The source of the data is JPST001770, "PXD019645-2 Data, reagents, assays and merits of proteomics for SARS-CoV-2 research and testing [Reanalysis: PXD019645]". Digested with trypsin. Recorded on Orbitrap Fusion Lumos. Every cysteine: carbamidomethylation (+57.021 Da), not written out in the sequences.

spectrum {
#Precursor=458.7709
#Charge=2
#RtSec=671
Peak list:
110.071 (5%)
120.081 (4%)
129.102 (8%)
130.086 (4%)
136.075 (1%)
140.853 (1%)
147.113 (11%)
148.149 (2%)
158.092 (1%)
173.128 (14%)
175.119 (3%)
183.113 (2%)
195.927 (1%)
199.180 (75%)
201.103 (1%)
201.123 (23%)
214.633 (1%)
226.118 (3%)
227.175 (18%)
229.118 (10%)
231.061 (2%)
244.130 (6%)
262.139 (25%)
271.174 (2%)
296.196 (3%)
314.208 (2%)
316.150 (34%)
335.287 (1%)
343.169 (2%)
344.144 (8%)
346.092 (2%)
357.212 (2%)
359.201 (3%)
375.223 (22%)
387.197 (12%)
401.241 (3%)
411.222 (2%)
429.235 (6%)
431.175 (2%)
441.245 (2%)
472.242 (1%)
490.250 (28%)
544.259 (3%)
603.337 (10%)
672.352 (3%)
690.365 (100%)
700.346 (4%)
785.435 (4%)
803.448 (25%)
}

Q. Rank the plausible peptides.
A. LLSIDLDK, 0.99

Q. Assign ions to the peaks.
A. 129.102 -> y1-H2O, 130.086 -> y1-NH3, 147.113 -> y1, 173.128 -> LS-CO internal, 183.113 -> LS-H2O internal, 199.180 -> a2, 201.123 -> LS internal, 227.175 -> b2, 229.118 -> ID internal, 244.130 -> y2-H2O, 262.139 -> y2, 296.196 -> b3-H2O, 314.208 -> b3, 316.150 -> SID internal, 344.144 -> DLD internal, 357.212 -> y3-H2O, 375.223 -> y3, 429.235 -> LSID internal, 472.242 -> y4-H2O, 490.250 -> y4, 603.337 -> y5, 672.352 -> y6-H2O, 690.365 -> y6, 785.435 -> y7-H2O, 803.448 -> y7

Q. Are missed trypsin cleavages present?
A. No missed cleavages.

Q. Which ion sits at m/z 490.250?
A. m/z 490.250 is y4: the last 4 residues (DLDK), charge 1+.

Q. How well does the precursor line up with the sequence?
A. The computed m/z is 458.7711; the error is therefore -0.5 ppm.

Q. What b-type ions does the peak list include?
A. b2 and b3.